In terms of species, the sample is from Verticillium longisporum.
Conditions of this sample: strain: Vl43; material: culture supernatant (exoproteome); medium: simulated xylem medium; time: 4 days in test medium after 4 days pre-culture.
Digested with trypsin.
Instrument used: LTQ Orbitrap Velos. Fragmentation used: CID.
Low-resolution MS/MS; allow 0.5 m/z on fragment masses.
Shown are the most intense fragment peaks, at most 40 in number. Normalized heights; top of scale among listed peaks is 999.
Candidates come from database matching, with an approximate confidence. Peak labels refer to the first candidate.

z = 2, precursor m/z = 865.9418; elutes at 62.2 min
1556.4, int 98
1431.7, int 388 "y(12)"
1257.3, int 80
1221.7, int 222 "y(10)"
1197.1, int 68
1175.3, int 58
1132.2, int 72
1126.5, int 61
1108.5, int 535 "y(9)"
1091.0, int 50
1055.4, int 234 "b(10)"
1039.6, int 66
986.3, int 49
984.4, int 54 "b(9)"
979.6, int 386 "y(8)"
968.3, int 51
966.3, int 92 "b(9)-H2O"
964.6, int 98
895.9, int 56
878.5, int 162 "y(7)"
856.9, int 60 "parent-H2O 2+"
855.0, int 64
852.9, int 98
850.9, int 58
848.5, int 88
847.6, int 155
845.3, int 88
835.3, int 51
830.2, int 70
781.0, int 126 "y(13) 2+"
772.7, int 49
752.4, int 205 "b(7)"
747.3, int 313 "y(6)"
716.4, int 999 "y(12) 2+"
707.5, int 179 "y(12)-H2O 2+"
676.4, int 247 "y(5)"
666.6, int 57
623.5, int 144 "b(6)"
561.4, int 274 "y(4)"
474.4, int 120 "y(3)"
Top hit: VAEPILETMADSWIR
ID confidence: 99%
Modifications: none
Monoisotopic mass: 1729.8709 Da
Mass error: -1.1 ppm
Observed mass: 1729.869 Da
Stretches of unproven order: V1-A2, P4-I5, W13-R15